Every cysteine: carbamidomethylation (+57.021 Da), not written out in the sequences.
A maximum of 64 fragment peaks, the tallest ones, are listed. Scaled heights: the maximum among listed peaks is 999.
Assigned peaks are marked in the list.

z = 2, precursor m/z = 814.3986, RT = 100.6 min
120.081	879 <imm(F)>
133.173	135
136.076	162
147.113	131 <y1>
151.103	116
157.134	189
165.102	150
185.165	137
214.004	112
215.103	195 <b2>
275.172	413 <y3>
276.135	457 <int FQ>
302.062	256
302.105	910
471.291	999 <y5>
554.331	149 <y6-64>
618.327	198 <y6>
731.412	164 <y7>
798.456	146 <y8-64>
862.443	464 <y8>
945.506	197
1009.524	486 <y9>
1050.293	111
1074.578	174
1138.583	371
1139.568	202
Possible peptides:
1. VDFQEFMIM(+15.99)PVGAK: 0.99
Precursor error: +2.5 ppm
Explained intensity: 59%
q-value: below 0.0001
Measured neutral mass: 1626.783 Da
Order taken from the database: V1-D2, F3-E5, P10-V11, G12-A13

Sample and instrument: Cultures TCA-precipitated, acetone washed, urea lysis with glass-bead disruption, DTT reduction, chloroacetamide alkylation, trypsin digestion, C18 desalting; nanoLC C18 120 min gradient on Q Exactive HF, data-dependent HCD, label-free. Sample conditions: organism: Liquorilactobacillus hordei; strain: TMW 1.1822; material: whole culture cells; treatment: none (single culture); time: 10 hour; medium: water kefir medium. Cleavage enzyme: trypsin. Fragmentation: HCD; instrument: Q Exactive HF.